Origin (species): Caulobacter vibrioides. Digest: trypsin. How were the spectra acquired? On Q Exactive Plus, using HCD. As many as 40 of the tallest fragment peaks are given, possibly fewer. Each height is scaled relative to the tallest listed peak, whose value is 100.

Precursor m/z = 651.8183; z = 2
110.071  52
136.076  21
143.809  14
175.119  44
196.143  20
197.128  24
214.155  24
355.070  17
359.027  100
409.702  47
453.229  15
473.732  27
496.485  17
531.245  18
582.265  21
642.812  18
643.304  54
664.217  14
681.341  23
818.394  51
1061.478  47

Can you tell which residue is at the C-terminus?
Residue: arginine (R).

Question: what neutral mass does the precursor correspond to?
Computed: 1301.622 Da. Method: (m/z − 1.00728) × 2.

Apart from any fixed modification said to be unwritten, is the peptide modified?
No.

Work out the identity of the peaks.
110.071 (immonium H), 175.119 (y1), 214.155 (a2), 409.702 (y6^2), 453.229 (y3), 473.732 (y8^2), 531.245 (y9^2), 582.265 (y4), 642.812 (precursor-H2O^2), 643.304 (precursor-NH3^2), 681.341 (y5), 818.394 (y6), 1061.478 (y9)

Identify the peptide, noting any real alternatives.
QLDGAHVEFMR
Confidence in the match: secure

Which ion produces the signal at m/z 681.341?
For m/z 681.341, the assignment is y5: the last 5 residues (VEFMR), charge 1+.

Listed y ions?
y1, y3, y4, y5, y6, y8 and y9.

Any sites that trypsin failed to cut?
No site was missed.

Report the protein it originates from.
Phospho-2-dehydro-3-deoxyheptonate aldolase (CCNA_02385, A0A0H3CBY3), residues 273 to 283.